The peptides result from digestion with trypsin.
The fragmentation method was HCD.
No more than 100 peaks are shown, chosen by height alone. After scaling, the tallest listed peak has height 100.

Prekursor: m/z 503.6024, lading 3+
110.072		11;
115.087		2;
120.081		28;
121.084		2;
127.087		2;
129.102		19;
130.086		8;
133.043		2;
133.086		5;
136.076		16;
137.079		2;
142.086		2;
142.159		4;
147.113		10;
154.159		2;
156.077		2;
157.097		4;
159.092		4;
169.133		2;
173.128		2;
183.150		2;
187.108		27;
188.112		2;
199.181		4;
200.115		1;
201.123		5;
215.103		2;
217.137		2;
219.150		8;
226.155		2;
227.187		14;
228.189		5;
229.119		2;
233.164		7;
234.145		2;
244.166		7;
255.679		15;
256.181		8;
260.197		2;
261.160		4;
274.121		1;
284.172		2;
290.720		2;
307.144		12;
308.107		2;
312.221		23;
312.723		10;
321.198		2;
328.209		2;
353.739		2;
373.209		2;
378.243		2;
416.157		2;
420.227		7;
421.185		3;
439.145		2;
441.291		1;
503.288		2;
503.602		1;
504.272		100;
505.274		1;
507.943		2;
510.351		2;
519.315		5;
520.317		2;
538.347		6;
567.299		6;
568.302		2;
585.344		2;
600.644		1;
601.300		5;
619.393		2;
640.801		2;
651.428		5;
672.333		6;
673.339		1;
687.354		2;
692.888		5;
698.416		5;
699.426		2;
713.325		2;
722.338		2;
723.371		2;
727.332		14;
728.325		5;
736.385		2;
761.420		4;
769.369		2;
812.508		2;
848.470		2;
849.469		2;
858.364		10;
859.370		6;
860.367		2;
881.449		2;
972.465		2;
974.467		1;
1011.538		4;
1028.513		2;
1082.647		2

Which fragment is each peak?
147.113: y1; 307.144: y2; 420.227: y3; 567.299: y4; 727.332: y5; 858.364: y6; 200.115: b1; 328.209: b2; 538.347: b4; 651.428: b5; 129.102: y1-H2O; 130.086: y1-NH3; 261.160: b4-NH3++; 510.351: a4; 503.602: prec+++; 439.145: int(MC[Carbamidomethyl]F); 120.081: immonium F; 133.043: immonium C(cam); 121.084: immonium F iso1; 568.302: y4 iso1; 859.370: y6 iso1; 860.367: y6 iso2

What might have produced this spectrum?
1. [Carbamyl]-RKPILMC[Carbamidomethyl]FLC[Carbamidomethyl]K (prob. 99%)

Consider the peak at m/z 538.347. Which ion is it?
m/z 538.347: b4, the first 4 residues (RKPI), charge 1+.

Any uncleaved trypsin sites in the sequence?
Missed cleavage count: 1; located after R1.

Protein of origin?
Zinc finger homeobox protein 3 (ZFHX3, Q15911), residues 278 to 288.

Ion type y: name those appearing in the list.
y1, y2, y3, y4, y5 and y6.